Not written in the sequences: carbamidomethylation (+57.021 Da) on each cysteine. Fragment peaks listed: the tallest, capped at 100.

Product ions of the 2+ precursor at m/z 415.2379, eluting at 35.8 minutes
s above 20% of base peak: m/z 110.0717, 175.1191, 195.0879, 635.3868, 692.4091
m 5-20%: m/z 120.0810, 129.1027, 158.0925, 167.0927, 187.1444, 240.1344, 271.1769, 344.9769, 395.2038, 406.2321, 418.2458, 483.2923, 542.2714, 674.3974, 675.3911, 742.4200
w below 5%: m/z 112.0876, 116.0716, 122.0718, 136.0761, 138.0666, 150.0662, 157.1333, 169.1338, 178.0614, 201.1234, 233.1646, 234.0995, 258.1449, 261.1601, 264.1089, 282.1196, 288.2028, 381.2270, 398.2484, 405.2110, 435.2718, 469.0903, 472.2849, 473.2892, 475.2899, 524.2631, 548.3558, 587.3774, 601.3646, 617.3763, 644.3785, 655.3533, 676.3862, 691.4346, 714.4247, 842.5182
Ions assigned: 175.1191: y1, 288.2028: y2, 435.2718: y3, 548.3558: y4, 635.3868: y5, 692.4091: y6, 195.0879: b2, 282.1196: b3, 395.2038: b4, 542.2714: b5, 655.3533: b6, 158.0925: y1-NH3, 271.1769: y2-NH3, 418.2458: y3-NH3, 617.3763: y5-H2O, 674.3974: y6-H2O, 264.1089: b3-H2O, 524.2631: b5-H2O, 167.0927: a2, 406.2321: precursor-H2O^2, 201.1234: int. SL, 233.1646: int. LF-CO, 240.1344: int. GSL-H2O, 258.1449: int. GSL, 261.1601: int. LF, 405.2110: int. GSLF, 110.0717: imm(H), 112.0876: imm(R-NH3), 120.0810: imm(F)
ID: HGSLFLR
Reliability: almost certain, 99%
Bonds covered: 6 of 6
Protein match: L-lactate dehydrogenase A chain (LDHA, P00338)
Residues: 67-73
Neutral mass: 828.461 Da
Residues the ladder does not order: none

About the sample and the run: This sample is of Homo sapiens origin. The spectra were recorded with HCD fragmentation.